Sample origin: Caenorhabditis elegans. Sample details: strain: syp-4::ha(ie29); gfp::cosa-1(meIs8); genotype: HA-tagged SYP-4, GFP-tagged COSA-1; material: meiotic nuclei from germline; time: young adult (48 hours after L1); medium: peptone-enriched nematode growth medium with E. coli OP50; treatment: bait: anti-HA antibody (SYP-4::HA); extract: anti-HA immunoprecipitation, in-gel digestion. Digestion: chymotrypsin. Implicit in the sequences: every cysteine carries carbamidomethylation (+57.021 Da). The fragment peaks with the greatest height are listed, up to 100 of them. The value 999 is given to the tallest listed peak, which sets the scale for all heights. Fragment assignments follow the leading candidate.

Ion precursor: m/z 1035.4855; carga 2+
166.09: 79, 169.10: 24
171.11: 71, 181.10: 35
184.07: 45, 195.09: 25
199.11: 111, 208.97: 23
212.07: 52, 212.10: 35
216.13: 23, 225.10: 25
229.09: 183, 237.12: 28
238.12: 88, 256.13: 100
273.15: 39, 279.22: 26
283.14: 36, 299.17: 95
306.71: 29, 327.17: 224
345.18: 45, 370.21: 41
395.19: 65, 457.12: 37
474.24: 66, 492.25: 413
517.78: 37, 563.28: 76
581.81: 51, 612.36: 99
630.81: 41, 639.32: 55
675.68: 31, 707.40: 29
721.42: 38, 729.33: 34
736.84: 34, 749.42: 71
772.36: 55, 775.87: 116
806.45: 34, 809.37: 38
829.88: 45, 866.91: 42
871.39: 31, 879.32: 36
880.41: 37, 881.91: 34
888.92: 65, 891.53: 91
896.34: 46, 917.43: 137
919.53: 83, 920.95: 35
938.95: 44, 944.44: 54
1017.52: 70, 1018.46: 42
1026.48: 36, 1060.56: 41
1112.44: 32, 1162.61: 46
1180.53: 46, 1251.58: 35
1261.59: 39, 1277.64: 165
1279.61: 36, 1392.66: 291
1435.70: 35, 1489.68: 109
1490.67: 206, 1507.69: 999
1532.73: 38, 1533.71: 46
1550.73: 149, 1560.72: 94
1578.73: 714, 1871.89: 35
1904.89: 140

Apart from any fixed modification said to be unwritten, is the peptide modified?
No modification to report.

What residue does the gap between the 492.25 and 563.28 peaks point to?
Observed 71.03, residue mass 71.04, matched to alanine (A).

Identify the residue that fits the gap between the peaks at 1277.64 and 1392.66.
The match is aspartate (D): gap 115.02, residue mass 115.03.

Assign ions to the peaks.
y(1) (166.09) | y(2) (237.12) | y(4) (395.19) | y(5) (492.25) | y(6) (563.28) | b(2) (229.09) | b(5) (612.36) | b(6) (749.42) | b(8) (919.53) | b(9)(2+) (517.78) | b(10) (1162.61) | b(10)(2+) (581.81) | b(11) (1277.64) | b(11)(2+) (639.32) | b(12) (1392.66) | b(13) (1507.69) | b(14) (1578.73) | b(16)(2+) (888.92) | b(17)(2+) (917.43) | b(18) (1904.89) | y(5)-H2O (474.24) | b(2)-NH3 (212.07) | b(9)-NH3 (1017.52) | b(11)-NH3(2+) (630.81) | b(13)-H2O (1489.68) | b(13)-NH3 (1490.67) | b(14)-H2O (1560.72) | b(15)-NH3(2+) (829.88) | b(18)-NH3(2+) (944.44) | a(6) (721.42) | a(8) (891.53) | a(14) (1550.73) | parent-H2O(2+) (1026.48) | internal AP (169.10) | internal GL (171.11) | internal PT-H2O (181.10) | internal HG (195.09) | internal PT (199.11) | internal PTG-H2O (238.12) | internal PTG (256.13) | internal APTG (327.17)

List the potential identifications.
NNVKRHGLDQDDDAPTGAF - confident

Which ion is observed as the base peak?
The signal at m/z 1507.69 is annotated b(13): the first 13 residues (NNVKRHGLDQDDD), charge 1+.

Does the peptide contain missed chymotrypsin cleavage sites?
Yes, 1; the enzyme did not cut after L8.